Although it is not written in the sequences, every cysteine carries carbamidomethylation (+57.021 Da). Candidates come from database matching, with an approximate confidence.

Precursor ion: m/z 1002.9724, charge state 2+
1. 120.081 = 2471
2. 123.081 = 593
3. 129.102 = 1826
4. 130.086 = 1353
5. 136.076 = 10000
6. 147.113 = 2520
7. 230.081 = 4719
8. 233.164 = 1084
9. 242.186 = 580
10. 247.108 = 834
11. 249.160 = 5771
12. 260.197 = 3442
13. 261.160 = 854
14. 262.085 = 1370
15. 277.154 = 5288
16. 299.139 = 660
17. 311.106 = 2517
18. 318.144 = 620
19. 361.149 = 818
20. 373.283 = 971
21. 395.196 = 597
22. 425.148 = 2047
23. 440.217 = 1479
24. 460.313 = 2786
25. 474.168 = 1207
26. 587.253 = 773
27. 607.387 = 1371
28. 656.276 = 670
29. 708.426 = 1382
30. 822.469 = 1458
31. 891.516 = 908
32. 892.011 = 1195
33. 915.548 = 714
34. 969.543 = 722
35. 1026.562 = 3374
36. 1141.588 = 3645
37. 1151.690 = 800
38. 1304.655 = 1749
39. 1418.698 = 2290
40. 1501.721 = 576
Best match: IYYM(+15.99)NYDGFNTFSILK - very high, 99%
Calculated mass: 2003.9339 Da
Error: -1.8 ppm
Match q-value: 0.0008
Protein's organism: Mus musculus
Fragment matches:
ion	m/z
Imm-F	120.081
y1-H2O	129.102
y1-NH3	130.086
Imm-Y	136.076
y1	147.113
y2-H2O	242.186
a2	249.160
y2	260.197
internal M(+15.99)N	262.085
b2	277.154
internal YM(+15.99)	311.106
y3	373.283
internal YM(+15.99)N	425.148
b3	440.217
y4	460.313
internal YYM(+15.99)	474.168
b4	587.253
y5	607.387
y6	708.426
y7	822.469
y8	969.543
y9	1026.562
y10	1141.588
y11	1304.655
y12	1418.698

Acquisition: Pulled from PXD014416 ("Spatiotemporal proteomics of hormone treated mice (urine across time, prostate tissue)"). Source species: Mus musculus. Conditions of this sample: material: urine; treatment: untreated (before hormone pellet); time: 0 weeks. Cleavage enzyme: trypsin. Recorded with HCD fragmentation (instrument: Q Exactive).